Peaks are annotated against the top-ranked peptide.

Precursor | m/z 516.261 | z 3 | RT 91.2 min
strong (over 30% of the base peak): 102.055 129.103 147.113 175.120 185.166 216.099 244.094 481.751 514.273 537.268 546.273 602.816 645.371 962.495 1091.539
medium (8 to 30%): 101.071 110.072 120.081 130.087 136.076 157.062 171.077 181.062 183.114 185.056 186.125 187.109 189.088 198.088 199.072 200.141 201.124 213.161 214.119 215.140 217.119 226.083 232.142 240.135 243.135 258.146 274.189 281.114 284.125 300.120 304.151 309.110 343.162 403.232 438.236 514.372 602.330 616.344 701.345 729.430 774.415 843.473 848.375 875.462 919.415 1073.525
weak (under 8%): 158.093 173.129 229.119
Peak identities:
- 175.120: y1+ +R
- 274.189: y2+ +V
- 403.232: y3+ +E
- 645.371: y5+ +KN
- 774.415: y6+ +E
- 875.462: y7+ +T
- 438.236: y7++
- 962.495: y8+ +S
- 481.751: y8++
- 1091.539: y9+ +E
- 546.273: y9++
- 602.816: y10++ +I
- 244.094: b2+ +NE
- 343.162: b3+ +V
- 158.093: y1-NH3+
- 1073.525: y9-H2O+
- 537.268: y9-H2O++
- 226.083: b2-H2O+
- 216.099: a2+
- 171.077: int ST-H2O
- 185.166: int VI-CO
- 189.088: int ST
- 201.124: int EV-CO
- 213.161: int VI
- 215.140: int IE-CO
- 229.119: int EV
- 240.135: int EK-H2O
- 243.135: int IE
- 258.146: int EK
- 102.055: immonium E
Ranking: {"NEVIESTEKNEVR": 0.99}
Mods: none
Molecular formula: C63H107N19O26
Calculated mass: 1545.7635 Da
Cleavages seen: 10 of 12
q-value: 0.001
Residues the ladder does not order: N1-E2, K9-N10

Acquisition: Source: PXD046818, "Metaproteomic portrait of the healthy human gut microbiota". Experimental condition: organism: human gut metagenome; material: feces; clinical group: healthy. Cleaved with trypsin. How were the spectra acquired? On orbitrap, using HCD.